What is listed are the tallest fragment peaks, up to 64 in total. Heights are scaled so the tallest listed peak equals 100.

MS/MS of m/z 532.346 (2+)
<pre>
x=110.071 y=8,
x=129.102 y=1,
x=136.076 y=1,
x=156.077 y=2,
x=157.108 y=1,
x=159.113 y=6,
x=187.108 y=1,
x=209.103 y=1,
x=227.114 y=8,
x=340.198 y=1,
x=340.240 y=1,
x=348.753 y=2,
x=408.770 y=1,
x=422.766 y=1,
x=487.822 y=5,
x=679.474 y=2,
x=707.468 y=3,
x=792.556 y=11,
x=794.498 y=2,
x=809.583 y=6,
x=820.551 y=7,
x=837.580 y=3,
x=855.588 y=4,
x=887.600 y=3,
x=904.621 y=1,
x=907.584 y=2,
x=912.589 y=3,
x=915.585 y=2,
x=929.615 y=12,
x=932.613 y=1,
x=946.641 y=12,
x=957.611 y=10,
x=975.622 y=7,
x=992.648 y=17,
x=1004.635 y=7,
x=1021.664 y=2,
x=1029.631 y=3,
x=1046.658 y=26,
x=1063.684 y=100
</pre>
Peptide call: RLKRGIIHA - 99%
Formula: C47H86N18O10; Theoretical neutral mass: 1062.6774 Da; Cleavages seen: 5 of 8; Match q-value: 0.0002; Observed mass: 1062.677 Da; Residues whose order the peaks leave open: K3-I6
Ion assignments: 110.07 (immonium H), 209.10 (y2-18), 227.11 (y2), 340.20 (y3), 487.82 (b8^2), 707.47 (b6-17), 794.50 (y7), 809.58 (a7), 820.55 (b7-17), 837.58 (b7), 907.58 (y8), 957.61 (b8-17), 1063.68 (precursor)

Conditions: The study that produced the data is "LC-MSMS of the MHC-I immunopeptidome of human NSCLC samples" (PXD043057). Derived from Homo sapiens. Sample conditions: material: lung tumor tissue; clinical group: non-small cell lung carcinoma; extract: MHC class I immunoprecipitation (W6/32), eluted peptides. Data were acquired on peptides that had not been treated with a protease. These spectra were measured on orbitrap.